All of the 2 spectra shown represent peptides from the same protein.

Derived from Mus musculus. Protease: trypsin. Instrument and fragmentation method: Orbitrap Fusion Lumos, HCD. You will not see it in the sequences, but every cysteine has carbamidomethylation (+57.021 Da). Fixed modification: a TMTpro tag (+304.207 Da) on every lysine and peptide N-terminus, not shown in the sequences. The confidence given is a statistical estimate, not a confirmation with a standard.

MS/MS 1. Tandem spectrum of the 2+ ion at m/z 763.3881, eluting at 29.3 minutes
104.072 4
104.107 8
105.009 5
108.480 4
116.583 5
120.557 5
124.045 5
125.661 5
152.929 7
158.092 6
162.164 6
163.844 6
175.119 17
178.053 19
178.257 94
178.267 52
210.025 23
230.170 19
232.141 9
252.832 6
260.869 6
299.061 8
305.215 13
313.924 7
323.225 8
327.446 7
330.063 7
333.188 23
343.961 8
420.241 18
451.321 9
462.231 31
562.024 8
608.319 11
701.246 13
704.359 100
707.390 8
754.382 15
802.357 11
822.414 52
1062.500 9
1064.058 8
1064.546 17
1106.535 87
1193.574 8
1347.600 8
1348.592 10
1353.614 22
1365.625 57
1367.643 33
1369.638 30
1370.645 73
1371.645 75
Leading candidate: DTSVDLEETGR (confidence 0.99)
Peak labels: 175.119 (y1) | 232.141 (y2) | 333.188 (y3) | 462.231 (y4) | 704.359 (y6) | 1106.535 (y10) | 420.241 (b1) | 608.319 (b3) | 707.390 (b4) | 822.414 (b5) | 1064.546 (b7) | 1193.574 (b8) | 158.092 (y1-NH3) | 802.357 (y7-NH3) | 754.382 (p-H2O(2+)) | 305.215 (intact tag)

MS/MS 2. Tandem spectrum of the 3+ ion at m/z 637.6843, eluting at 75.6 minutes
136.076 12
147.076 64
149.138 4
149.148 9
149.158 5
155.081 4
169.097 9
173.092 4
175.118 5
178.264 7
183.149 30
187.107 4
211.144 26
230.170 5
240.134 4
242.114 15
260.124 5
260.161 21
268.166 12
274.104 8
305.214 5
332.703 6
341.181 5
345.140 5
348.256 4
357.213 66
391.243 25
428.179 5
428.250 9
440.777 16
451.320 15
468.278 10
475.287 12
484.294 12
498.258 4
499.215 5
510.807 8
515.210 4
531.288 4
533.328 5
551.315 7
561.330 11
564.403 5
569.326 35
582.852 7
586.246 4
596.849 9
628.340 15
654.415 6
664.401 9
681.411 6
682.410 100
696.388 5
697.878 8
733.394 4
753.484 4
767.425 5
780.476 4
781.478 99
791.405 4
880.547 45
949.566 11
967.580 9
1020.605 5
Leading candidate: YTIVVSATASDAAPLQ (confidence 0.99)
Peak labels: 147.076 (y1) | 260.161 (y2) | 357.213 (y3) | 428.250 (y4) | 468.278 (b1) | 569.326 (b2) | 682.410 (b3) | 781.478 (b4) | 880.547 (b5) | 967.580 (b6) | 551.315 (b2-H2O) | 664.401 (b3-H2O) | 949.566 (b6-H2O) | 1020.605 (b7-H2O) | 654.415 (a3) | 753.484 (a4) | 155.081 (int(AT-H2O)) | 169.097 (int(AP)) | 173.092 (int(AT)) | 183.149 (int(PL-CO)) | 187.107 (int(VS)) | 211.144 (int(PL)) | 240.134 (int(AAP)) | 242.114 (int(SAT-H2O)) | 260.124 (int(SAT)) | 274.104 (int(ASD)) | 345.140 (int(ASDA)) | 136.076 (Y immonium) | 305.214 (intact tag)

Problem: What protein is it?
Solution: ATP synthase F(1) complex subunit alpha, mitochondrial (Atp5f1a, Q03265).

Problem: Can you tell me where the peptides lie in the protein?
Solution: DTSVDLEETGR (63-73), YTIVVSATASDAAPLQ (271-286).

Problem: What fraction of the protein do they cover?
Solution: 5% coverage, from 27 of 553 residues.